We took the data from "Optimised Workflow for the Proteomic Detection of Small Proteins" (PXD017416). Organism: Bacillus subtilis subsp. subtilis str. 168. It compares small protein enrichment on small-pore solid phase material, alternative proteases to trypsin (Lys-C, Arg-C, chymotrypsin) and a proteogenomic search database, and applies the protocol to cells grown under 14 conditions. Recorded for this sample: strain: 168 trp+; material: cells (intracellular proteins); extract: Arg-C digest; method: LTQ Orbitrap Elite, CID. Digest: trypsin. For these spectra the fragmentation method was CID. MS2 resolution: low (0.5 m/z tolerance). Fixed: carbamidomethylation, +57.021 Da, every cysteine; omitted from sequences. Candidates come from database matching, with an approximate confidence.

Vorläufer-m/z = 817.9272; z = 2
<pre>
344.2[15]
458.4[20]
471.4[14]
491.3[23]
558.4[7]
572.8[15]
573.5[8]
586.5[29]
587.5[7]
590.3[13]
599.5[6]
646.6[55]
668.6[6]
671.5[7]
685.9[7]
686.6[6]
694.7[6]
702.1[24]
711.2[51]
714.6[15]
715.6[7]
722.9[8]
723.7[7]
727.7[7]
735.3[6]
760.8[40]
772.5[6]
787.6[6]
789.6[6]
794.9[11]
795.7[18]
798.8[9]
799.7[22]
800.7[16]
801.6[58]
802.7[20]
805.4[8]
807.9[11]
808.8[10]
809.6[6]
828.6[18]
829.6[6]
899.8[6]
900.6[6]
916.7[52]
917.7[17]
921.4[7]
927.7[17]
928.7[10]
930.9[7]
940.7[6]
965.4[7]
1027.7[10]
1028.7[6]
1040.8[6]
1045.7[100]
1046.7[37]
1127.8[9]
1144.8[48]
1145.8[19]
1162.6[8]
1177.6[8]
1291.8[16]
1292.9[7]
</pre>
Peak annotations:
b3 344.2
y4 458.4
b4 491.3
y5 586.5
y5+i 587.5
b5 590.3
y11(2+) 646.6
y12-H2O(2+) 702.1
y12(2+) 711.2
y6 714.6
y6+i 715.6
y13(2+) 760.8
y7 801.6
y7+i 802.7
y8 916.7
y8+i 917.7
b8 921.4
y9-H2O 1027.7
y9 1045.7
y9+i 1046.7
y10-NH3 1127.8
y10 1144.8
y10+i 1145.8
b10 1177.6
y11 1291.8
y11+i 1292.9
Top candidate: DVEFVEDSKQGIIR (prob. 99%)
Modifications: none | Share of listed intensity explained: 67% | Backbone bonds with an ion: 10 of 13 | Organism: Bacillus subtilis